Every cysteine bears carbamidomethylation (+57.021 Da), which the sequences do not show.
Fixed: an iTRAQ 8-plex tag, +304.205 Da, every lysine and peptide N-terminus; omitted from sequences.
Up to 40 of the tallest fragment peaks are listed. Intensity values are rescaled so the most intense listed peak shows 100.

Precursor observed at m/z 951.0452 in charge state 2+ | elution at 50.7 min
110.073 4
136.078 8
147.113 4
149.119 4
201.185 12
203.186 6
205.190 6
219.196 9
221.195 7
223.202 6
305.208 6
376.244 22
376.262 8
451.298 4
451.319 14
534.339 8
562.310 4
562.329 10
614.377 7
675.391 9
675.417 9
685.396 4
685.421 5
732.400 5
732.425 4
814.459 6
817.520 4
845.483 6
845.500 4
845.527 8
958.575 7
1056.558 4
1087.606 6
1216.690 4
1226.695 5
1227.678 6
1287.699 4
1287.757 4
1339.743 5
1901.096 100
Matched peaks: [(451.319, "y(1)"), (614.377, "y(2)"), (685.421, "y(3)"), (814.459, "y(4)"), (1226.695, "y(8)"), (376.244, "b(1)"), (562.329, "b(2)"), (675.417, "b(3)"), (732.425, "b(4)"), (845.527, "b(5)"), (1216.690, "b(8)"), (1287.699, "b(9)"), (534.339, "a(2)"), (817.520, "a(5)"), (1901.096, "prec"), (136.078, "Y immonium")]
Potential peptides:
* AWLGLLEEAYK	very strong
Modifications: only the fixed ones
Mass error: -8.5 ppm
Matched intensity: 61%
Cleavages seen: 9 of 10
Source protein: Niban 1/2/3 domain-containing protein (NIBAN1, A0ABI7WMA9)
Neutral mass: 1900.076 Da

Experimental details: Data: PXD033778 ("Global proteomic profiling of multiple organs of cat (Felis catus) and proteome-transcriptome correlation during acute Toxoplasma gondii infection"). Sample origin: Felis catus. Sample details: time: 7 days post-infection. The enzyme used for digestion was trypsin. The measurements were made on TripleTOF 5600.